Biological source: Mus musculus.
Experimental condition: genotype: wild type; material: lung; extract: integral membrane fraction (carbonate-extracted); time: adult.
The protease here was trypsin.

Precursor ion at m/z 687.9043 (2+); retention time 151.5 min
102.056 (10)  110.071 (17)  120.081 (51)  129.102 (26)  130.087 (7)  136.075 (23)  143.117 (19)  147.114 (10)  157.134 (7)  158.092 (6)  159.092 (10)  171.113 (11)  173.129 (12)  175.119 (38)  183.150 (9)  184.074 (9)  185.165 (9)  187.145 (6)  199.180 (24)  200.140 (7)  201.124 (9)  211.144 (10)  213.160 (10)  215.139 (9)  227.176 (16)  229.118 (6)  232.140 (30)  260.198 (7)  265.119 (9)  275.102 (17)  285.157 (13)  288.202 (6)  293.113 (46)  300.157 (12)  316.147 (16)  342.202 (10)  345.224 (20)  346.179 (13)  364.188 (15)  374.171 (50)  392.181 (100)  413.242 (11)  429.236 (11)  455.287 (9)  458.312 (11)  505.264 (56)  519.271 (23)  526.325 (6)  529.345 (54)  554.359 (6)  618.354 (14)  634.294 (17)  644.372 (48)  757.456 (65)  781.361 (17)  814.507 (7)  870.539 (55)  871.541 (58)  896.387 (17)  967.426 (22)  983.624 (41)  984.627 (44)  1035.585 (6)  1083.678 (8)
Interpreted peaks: {"y1 +R": 175.119, "y2 +G": 232.140, "y3 +L": 345.224, "y4 +L": 458.312, "y5 +A": 529.345, "y6 +D": 644.372, "y7 +L": 757.456, "y8 +L": 870.539, "y9 +L": 983.624, "b2 +[+27.9949]-YT": 293.113, "b3 +V": 392.181, "b4 +L": 505.264, "b5 +L": 618.354, "y1-NH3": 158.092, "b2-H2O": 275.102, "b3-H2O": 374.171, "a2": 265.119, "a3": 364.188, "internal-LG-CO": 143.117, "internal-LG": 171.113, "internal-TV-CO": 173.129, "internal-VL-CO": 185.165, "internal-LL-CO": 199.180, "internal-TV": 201.124, "internal-VL": 213.160, "internal-LL": 227.176, "internal-LD": 229.118, "internal-LDA": 300.157, "internal-LLD": 342.202, "internal-LLDA": 413.242, "internal-LLLD": 455.287, "Y immonium": 136.075, "y8 13C": 871.541, "y9 13C": 984.627}
Putative peptide: [+27.9949]-YTVLLLDALLGR
ID confidence: 90%
Mass error: +1.6 ppm
Share of listed intensity explained: 71%
Bond coverage: 10 of 11
Protein match: Pulmonary surfactant-associated protein B (Sftpb, P50405)
Location: 244-255
Residues the ladder does not order: Y1-T2